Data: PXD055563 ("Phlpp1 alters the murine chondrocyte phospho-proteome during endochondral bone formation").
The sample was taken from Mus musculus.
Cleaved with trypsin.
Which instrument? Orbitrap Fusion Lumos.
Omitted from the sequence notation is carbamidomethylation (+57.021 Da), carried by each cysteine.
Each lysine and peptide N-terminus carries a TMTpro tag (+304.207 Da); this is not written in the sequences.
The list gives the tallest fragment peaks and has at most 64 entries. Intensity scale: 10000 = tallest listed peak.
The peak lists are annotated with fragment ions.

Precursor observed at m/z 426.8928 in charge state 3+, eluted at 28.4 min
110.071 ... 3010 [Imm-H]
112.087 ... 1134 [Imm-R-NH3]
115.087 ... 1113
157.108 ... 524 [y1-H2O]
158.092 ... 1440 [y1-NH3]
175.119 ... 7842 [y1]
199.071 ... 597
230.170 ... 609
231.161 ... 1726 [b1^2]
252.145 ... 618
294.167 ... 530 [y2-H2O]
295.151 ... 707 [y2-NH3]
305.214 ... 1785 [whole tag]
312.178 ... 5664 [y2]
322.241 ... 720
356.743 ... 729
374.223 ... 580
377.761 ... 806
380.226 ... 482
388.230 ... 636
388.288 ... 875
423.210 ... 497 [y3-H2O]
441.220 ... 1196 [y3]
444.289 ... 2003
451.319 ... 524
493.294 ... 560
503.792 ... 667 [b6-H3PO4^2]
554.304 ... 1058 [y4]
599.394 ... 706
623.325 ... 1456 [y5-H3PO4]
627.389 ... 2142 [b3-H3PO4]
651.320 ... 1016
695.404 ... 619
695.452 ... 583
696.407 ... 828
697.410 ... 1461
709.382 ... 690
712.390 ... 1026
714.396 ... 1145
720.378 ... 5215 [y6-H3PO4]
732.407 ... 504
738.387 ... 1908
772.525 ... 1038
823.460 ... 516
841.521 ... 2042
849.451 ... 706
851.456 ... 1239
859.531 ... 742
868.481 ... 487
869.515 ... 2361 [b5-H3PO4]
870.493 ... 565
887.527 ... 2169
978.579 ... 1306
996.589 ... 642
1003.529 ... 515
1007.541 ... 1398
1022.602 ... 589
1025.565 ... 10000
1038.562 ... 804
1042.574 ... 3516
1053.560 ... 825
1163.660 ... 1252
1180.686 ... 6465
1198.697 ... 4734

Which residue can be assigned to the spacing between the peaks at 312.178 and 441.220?
The residue mass of glutamate (E) is 129.043, which matches the gap of 129.042.

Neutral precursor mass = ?
Multiplying (m/z − 1.00728) by 3 gives a neutral mass of 1277.657 Da.

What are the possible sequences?
RPS[Phospho]LEHR (0.99)

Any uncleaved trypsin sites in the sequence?
The peptide contains none.

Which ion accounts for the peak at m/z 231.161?
m/z 231.161 corresponds to b1^2, i.e. the first residue (R), charge 2+.